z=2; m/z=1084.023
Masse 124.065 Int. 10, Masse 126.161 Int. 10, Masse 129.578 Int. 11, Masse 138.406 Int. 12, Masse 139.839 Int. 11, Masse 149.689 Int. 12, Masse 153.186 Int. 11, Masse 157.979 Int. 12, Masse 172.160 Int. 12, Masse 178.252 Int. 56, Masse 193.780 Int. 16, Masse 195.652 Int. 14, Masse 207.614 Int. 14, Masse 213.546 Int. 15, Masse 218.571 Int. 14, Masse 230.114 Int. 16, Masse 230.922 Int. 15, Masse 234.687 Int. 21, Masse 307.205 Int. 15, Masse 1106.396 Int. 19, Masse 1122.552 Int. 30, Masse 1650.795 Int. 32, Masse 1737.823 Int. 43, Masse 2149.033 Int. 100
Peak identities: y15 (1737.82); y14 (1650.80); y9 (1122.55); b2 (230.11)
Hits:
1. QTTVSNSQQAYQEAFEISK[Label:13C(6)15N(2)] (confidence 0.60)
2. anything else (confidence 0.40)
Neutral mass: 2166.031 Da

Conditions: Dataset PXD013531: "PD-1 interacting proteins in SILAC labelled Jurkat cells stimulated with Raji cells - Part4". Origin (species): Homo sapiens. Sample details: strain: Jurkat T cells with heavy-labelled Raji B cells; material: PD-1-OST affinity-purified complexes from cell lysate; extract: Strep-Tactin affinity purification. Digestion was done with trypsin. Spectrometer: Orbitrap Fusion Lumos. Fragment m/z values are singly charged equivalents where a charge could be assigned, and as recorded otherwise.